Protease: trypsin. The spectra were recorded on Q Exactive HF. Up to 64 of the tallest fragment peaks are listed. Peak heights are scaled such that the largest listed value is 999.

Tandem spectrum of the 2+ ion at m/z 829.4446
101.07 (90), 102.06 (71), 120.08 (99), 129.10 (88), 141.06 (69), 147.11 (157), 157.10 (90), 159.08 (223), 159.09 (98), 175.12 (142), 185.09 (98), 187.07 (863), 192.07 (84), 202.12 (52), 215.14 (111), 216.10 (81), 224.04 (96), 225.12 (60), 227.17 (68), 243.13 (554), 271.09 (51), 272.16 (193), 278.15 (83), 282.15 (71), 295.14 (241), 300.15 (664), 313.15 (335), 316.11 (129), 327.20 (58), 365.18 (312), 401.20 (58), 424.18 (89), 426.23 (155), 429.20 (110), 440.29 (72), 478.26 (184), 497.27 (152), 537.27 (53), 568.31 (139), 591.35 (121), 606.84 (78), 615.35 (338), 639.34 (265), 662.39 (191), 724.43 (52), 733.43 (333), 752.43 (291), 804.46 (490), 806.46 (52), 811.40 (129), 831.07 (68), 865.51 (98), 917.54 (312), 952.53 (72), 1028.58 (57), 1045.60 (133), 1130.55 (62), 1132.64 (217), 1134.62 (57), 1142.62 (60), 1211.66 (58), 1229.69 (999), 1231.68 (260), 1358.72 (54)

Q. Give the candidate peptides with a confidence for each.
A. GELEPSQLAAALISMK
Estimated confidence: high
Not ruled out: none

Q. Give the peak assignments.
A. y1 = 147.11, y2 = 278.15, y3 = 365.18, y4 = 478.26, y5 = 591.35, y6 = 662.39, y7 = 733.43, y8 = 804.46, y9 = 917.54, y10 = 1045.60, y11 = 1132.64, y12 = 1229.69, y12²⁺ = 615.35, y13 = 1358.72, b2 = 187.07, b3 = 300.15, b4 = 429.20, y1-H2O = 129.10, y10-NH3 = 1028.58, y12-NH3²⁺ = 606.84, b3-H2O = 282.15, a2 = 159.08, a3 = 272.16, internal PS-CO = 157.10, internal PS = 185.09, internal EL-CO = 215.14, internal SQ = 216.10, internal EL-H2O = 225.12, internal LI = 227.17, internal EL = 243.13, internal PSQ-H2O = 295.14, internal PSQ = 313.15, internal LAAA = 327.20, internal PSQL = 426.23, internal PSQLA = 497.27, internal PSQLAA = 568.31, Q immonium = 101.07, E immonium = 102.06